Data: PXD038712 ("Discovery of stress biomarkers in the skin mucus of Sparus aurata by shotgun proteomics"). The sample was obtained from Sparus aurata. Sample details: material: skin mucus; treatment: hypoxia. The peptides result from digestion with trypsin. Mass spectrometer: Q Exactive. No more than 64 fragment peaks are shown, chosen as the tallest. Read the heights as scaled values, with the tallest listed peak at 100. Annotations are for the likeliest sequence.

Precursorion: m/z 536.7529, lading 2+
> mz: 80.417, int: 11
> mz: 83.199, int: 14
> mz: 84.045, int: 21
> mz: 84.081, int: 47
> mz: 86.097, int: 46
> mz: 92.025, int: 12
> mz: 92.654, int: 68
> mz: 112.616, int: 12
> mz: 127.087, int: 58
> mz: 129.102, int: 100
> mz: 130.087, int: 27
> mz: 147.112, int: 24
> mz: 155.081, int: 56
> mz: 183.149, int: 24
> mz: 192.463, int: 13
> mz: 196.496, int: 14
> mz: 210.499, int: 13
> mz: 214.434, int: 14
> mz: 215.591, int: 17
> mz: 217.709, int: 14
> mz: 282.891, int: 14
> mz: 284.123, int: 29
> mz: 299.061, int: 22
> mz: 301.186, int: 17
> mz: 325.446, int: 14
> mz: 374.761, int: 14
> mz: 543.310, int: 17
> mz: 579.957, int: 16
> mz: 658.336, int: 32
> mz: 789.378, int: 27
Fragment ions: 84.045 is Imm-E-H2O, 84.081 is Imm-K-NH3, 86.097 is Imm-L/I, 127.087 is a2, 129.102 is y1-H2O, 130.087 is y1-NH3, 147.112 is y1, 155.081 is b2, 284.123 is b3, 301.186 is y3, 543.310 is y5, 658.336 is y6, 789.378 is y7
Top candidate: GPEMDIEGPK, 0.99
Precursor error: +0.5 ppm
Backbone bonds with an ion: 6 of 9
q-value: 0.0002
Taxon: Sparus aurata
Observed mass: 1071.491 Da